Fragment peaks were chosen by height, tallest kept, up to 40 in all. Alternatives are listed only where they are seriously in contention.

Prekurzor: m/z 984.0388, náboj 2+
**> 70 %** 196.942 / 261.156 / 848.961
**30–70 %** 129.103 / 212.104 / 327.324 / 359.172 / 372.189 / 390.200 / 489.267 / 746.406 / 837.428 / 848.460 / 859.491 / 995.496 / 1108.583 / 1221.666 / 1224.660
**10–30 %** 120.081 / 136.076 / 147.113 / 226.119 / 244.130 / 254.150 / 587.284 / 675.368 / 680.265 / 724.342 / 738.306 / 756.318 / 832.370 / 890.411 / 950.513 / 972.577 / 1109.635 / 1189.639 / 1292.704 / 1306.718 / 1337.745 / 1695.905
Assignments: 147.113 (y1+ +K); 261.156 (y2+ +N); 390.200 (y3+ +E); 489.267 (y4+ +V); 675.368 (y6+ +SV); 746.406 (y7+ +A); 859.491 (y8+ +I); 972.577 (y9+ +I); 1109.635 (y10+ +H); 1224.660 (y11+ +D); 1337.745 (y12+ +L); 1695.905 (y15+ +PNF); 848.460 (y15++); 995.496 (b9+); 1108.583 (b10+ +I); 1221.666 (b11+ +I); 1292.704 (b12+ +A); 129.103 (y1-H2O+); 244.130 (y2-NH3+); 372.189 (y3-H2O+); 254.150 (b3-H2O+); 212.104 (internal PN); 359.172 (internal PNF); 587.284 (internal PNFLD); 724.342 (internal PNFLDH); 120.081 (immonium F); 848.961 (y15++ M+1)
Possible sequences:
  ASLPNFLDHIIASVVENK (99%)
Modified residues: none | Calculated monoisotopic mass: 1966.0524 Da | Error: +5.4 ppm | Bonds covered: 12 of 17 | Protein match: Lysine-specific demethylase 3B (KDM3B, Q7LBC6) | Position in protein: 1330-1347 | Measured neutral mass: 1966.063 Da | Order not fixed by the main ion series: A1-L3, P4-F6, S13-V14

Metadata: Source species: Homo sapiens. Protein digestion was performed with trypsin. Fragmentation was carried out by HCD.